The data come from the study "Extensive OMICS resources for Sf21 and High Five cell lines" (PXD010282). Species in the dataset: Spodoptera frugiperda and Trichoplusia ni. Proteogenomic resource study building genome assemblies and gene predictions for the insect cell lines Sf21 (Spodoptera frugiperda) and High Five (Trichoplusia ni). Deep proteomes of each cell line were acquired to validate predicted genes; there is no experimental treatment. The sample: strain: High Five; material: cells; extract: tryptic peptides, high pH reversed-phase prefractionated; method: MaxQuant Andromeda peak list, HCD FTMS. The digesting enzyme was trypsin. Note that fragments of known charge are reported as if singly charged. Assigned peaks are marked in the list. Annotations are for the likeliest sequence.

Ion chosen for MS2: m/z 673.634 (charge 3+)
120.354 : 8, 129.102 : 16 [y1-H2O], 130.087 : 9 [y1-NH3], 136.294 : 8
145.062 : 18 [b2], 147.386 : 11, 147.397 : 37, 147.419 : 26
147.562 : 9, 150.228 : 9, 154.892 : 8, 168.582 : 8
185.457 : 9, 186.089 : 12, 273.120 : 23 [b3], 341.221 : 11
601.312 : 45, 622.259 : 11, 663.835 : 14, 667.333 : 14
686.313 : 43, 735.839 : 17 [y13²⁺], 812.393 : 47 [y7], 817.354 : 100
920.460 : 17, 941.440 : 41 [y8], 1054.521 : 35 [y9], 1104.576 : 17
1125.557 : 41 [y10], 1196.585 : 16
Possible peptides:
1) SGQFEC[+57.0215]NAALEGHENEVK (confidence 0.90)
Modifications: carbamidomethylation on C6
Molecular formula: C83H127N25O32S
Calculated monoisotopic mass: 2017.8800 Da
Share of listed intensity explained: 36%
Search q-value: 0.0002
From protein: Probable cytosolic iron-sulfur protein assembly protein Ciao1 (LOC113504425, A0A7E5WPA0)
Position in protein: 90-107
Species: Trichoplusia ni
Neutral mass: 2017.880 Da
Stretches of unproven order: S1-G2, F4-E5, C6-A8, G12-K18